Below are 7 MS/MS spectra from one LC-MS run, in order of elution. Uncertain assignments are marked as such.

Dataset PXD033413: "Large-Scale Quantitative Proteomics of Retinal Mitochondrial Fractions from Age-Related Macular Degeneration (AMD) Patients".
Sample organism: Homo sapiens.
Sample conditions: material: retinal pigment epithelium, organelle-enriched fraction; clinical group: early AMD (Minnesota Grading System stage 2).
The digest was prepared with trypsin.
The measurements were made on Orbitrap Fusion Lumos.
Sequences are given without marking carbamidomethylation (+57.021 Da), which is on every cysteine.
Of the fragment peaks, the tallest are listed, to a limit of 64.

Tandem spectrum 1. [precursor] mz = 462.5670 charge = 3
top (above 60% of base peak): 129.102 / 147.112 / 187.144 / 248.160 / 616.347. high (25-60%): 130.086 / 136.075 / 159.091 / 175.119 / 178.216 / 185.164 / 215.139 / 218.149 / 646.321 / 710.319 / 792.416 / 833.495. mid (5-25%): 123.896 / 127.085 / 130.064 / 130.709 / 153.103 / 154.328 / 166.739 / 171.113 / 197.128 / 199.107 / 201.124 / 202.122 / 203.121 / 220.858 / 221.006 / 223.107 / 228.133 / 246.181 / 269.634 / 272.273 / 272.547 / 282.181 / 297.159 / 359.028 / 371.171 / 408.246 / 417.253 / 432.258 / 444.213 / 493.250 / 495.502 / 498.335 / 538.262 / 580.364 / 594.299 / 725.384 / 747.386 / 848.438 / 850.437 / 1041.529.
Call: TPTTHTMPSWVK (confidence 0.99)
Bonds covered: 8 of 11
From protein: Neuronal acetylcholine receptor subunit alpha-3 (CHRNA3, P32297)
Neutral mass: 1384.679 Da
Residues whose order the peaks leave open: T1-P2, P8-S9
What each peak is:
ion	m/z
y1	147.112
y2	246.181
y3	432.258
y5	616.347
y6	747.386
y7	848.438
y8(2+)	493.250
y10(2+)	594.299
b2	199.107
b5	538.262
b5(2+)	269.634
y1-H2O	129.102
y1-NH3	130.086
a2	171.113
internal-PSW	371.171
W immonium	159.091

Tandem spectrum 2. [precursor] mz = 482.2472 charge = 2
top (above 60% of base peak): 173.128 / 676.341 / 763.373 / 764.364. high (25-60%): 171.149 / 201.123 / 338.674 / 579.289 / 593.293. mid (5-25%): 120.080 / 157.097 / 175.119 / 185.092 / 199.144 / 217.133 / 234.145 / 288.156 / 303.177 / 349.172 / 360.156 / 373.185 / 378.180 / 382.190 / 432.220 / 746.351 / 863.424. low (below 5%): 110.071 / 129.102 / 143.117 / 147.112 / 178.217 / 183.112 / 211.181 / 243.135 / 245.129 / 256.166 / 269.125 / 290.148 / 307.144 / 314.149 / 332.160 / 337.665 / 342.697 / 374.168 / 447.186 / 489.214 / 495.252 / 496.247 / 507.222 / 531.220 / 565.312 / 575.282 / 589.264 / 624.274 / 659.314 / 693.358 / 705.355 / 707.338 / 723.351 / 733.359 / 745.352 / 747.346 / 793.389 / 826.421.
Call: VVGNPFDSK via the M+1 peak (confidence 0.90)
Bonds covered: 8 of 8
Neutral mass: 962.480 Da (M+1 peak)
Residues whose order the peaks leave open: none
What each peak is:
ion	m/z
y1	147.112
y2	234.145
y3	349.172
y4	496.247
y5	593.293
y6	707.338
y7	764.364
y8	863.424
y8(2+)	432.220
b2	199.144
b3	256.166
y1-H2O	129.102
y5-H2O	575.282
y7-H2O	746.351
y7-NH3(2+)	374.168
a2	171.149
internal-GNP	269.125
internal-PFD	360.156
internal-PFDS	447.186
F immonium	120.080

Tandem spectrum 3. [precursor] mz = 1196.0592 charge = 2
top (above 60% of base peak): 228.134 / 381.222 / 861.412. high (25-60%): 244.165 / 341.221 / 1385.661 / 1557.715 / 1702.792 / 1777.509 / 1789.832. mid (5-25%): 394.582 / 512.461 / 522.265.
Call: LNIPDTATETQCSVPIQCTDK (confidence 0.60); else anything else (confidence 0.40)
Neutral mass: 2390.104 Da
What each peak is:
ion	m/z
y7	861.412
b2	228.134
b3	341.221

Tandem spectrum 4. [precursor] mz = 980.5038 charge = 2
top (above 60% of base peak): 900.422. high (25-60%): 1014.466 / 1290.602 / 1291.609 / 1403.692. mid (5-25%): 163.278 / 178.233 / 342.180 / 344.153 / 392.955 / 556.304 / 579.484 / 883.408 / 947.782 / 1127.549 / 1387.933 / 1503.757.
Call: not identified
Neutral mass: 1958.993 Da

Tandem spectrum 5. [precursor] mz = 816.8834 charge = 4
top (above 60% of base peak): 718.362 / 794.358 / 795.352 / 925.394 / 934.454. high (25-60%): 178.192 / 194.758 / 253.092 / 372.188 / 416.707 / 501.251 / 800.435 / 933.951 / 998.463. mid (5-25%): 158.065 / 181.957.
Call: AVSKDEAVMLVNHQATGDVCTLMMCLQDK (confidence 0.60); else anything else (confidence 0.40)
Neutral mass: 3263.504 Da
What each peak is:
ion	m/z
y6	794.358
y7	925.394
b18(2+)	933.951
y3-H2O	372.188
b18(2+) 13C	934.454

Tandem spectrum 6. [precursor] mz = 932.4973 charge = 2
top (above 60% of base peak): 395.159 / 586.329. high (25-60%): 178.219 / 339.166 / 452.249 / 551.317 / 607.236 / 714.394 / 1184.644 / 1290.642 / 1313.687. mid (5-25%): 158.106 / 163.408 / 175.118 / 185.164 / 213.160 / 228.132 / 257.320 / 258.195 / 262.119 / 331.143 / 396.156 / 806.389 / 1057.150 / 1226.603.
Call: no reliable match
Neutral mass: 1862.980 Da

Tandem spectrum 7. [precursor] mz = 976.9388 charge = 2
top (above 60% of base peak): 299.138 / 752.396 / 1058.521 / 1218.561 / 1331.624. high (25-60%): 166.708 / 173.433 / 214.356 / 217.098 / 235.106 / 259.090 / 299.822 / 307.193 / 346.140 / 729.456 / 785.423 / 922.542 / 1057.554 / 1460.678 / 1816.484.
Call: FSEEELCSWYQSFLK (confidence 0.90)
Bonds covered: 6 of 14
From protein: Recoverin (RCVRN, P35243)
Neutral mass: 1951.863 Da
Residues whose order the peaks leave open: F1-S2, S8-W9, Y10-K15
What each peak is:
ion	m/z
y6	785.423
y8	1058.521
y9	1218.561
y10	1331.624
y11	1460.678
b2	235.106
b2-H2O	217.098
b3-H2O	346.140
internal-EE	259.090